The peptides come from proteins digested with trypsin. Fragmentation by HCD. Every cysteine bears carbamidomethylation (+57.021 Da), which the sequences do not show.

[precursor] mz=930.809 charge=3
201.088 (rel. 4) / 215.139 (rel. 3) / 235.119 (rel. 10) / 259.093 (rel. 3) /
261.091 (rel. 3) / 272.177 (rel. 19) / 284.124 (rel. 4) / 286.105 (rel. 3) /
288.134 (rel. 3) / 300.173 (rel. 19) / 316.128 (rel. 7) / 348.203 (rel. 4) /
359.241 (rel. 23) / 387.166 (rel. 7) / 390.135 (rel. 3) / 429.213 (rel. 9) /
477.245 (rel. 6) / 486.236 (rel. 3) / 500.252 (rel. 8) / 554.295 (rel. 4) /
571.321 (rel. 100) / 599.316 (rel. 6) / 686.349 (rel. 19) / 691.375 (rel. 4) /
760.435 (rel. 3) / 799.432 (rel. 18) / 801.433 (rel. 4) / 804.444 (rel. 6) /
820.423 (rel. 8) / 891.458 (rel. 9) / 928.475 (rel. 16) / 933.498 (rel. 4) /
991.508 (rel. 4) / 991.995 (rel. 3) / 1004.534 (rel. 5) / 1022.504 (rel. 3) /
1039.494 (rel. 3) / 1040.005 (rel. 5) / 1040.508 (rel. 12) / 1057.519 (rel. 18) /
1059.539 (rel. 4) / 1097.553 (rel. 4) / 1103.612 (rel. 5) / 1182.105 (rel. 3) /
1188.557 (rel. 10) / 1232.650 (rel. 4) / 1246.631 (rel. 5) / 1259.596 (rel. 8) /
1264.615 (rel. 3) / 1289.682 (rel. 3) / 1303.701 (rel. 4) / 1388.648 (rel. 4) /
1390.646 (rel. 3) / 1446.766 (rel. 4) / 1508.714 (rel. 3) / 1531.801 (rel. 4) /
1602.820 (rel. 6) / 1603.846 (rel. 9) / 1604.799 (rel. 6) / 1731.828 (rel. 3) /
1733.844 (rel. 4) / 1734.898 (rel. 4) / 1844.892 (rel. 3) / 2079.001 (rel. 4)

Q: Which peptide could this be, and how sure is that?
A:
1. IWEAVLPHLETLEAMEELDPDALR, near certain

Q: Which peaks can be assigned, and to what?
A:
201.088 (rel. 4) EA internal / 215.139 (rel. 3) TL internal / 235.119 (rel. 10) PH internal / 259.093 (rel. 3) EE internal /
261.091 (rel. 3) ME internal / 272.177 (rel. 19) a2 / 284.124 (rel. 4) PDA internal / 286.105 (rel. 3) ? /
288.134 (rel. 3) WE-CO internal / 300.173 (rel. 19) b2 / 316.128 (rel. 7) WE internal / 348.203 (rel. 4) LPH internal /
359.241 (rel. 23) y3 / 387.166 (rel. 7) WEA internal / 390.135 (rel. 3) MEE internal / 429.213 (rel. 9) b3 /
477.245 (rel. 6) PHLE internal / 486.236 (rel. 3) WEAV internal / 500.252 (rel. 8) b4 / 554.295 (rel. 4) y5-NH3 /
571.321 (rel. 100) y5 / 599.316 (rel. 6) b5 / 686.349 (rel. 19) y6 / 691.375 (rel. 4) PHLETL internal /
760.435 (rel. 3) ? / 799.432 (rel. 18) y7 / 801.433 (rel. 4) ? / 804.444 (rel. 6) ? /
820.423 (rel. 8) ? / 891.458 (rel. 9) ? / 928.475 (rel. 16) y8 / 933.498 (rel. 4) ? /
991.508 (rel. 4) ? / 991.995 (rel. 3) ? / 1004.534 (rel. 5) ? / 1022.504 (rel. 3) ? /
1039.494 (rel. 3) y9-H2O / 1040.005 (rel. 5) y18 2+ / 1040.508 (rel. 12) y18 2+ iso1 / 1057.519 (rel. 18) y9 /
1059.539 (rel. 4) ? / 1097.553 (rel. 4) ? / 1103.612 (rel. 5) ? / 1182.105 (rel. 3) ? /
1188.557 (rel. 10) y10 / 1232.650 (rel. 4) ? / 1246.631 (rel. 5) ? / 1259.596 (rel. 8) y11 /
1264.615 (rel. 3) ? / 1289.682 (rel. 3) b11 / 1303.701 (rel. 4) ? / 1388.648 (rel. 4) y12 /
1390.646 (rel. 3) ? / 1446.766 (rel. 4) ? / 1508.714 (rel. 3) ? / 1531.801 (rel. 4) b13 /
1602.820 (rel. 6) ? / 1603.846 (rel. 9) ? / 1604.799 (rel. 6) ? / 1731.828 (rel. 3) y15 /
1733.844 (rel. 4) ? / 1734.898 (rel. 4) ? / 1844.892 (rel. 3) y16 / 2079.001 (rel. 4) y18

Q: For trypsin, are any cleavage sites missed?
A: No, none.